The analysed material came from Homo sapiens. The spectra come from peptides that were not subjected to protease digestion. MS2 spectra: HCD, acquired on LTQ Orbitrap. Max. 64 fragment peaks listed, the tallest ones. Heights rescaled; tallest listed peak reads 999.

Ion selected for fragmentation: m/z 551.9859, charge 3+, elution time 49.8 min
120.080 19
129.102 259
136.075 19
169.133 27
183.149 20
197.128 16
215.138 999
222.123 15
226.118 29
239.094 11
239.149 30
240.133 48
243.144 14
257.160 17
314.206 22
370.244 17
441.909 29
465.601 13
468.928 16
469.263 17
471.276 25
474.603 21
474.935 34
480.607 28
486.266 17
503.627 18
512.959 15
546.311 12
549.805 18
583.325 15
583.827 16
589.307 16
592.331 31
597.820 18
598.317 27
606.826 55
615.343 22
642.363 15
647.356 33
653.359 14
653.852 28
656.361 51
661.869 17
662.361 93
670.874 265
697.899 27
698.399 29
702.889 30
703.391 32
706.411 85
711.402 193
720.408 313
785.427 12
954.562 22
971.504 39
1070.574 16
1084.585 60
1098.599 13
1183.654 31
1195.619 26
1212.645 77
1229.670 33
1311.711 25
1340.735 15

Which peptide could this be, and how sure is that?
KQIWRIEGSNKVPV
Confidence: high

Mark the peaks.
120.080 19 b2-H2O 2+
129.102 259 ?
136.075 19 ?
169.133 27 ?
183.149 20 ?
197.128 16 y2-H2O
215.138 999 y2
222.123 15 ?
226.118 29 ?
239.094 11 ?
239.149 30 b2-H2O
240.133 48 b2-NH3
243.144 14 int. NK
257.160 17 b2
314.206 22 y3
370.244 17 b3
441.909 29 ?
465.601 13 ?
468.928 16 ?
469.263 17 b7-NH3 2+
471.276 25 ?
474.603 21 ?
474.935 34 ?
480.607 28 ?
486.266 17 ?
503.627 18 ?
512.959 15 ?
546.311 12 parent-NH3 3+
549.805 18 b9 2+
583.325 15 ?
583.827 16 ?
589.307 16 ?
592.331 31 ?
597.820 18 b10-H2O 2+
598.317 27 b10-NH3 2+
606.826 55 b10 2+
615.343 22 ?
642.363 15 ?
647.356 33 ?
653.359 14 ?
653.852 28 ?
656.361 51 ?
661.869 17 b11-H2O 2+
662.361 93 b11-NH3 2+
670.874 265 b11 2+
697.899 27 ?
698.399 29 ?
702.889 30 ?
703.391 32 ?
706.411 85 ?
711.402 193 b12-H2O 2+
720.408 313 b12 2+
785.427 12 ?
954.562 22 ?
971.504 39 ?
1070.574 16 ?
1084.585 60 ?
1098.599 13 b9
1183.654 31 ?
1195.619 26 b10-NH3
1212.645 77 b10
1229.670 33 ?
1311.711 25 ?
1340.735 15 b11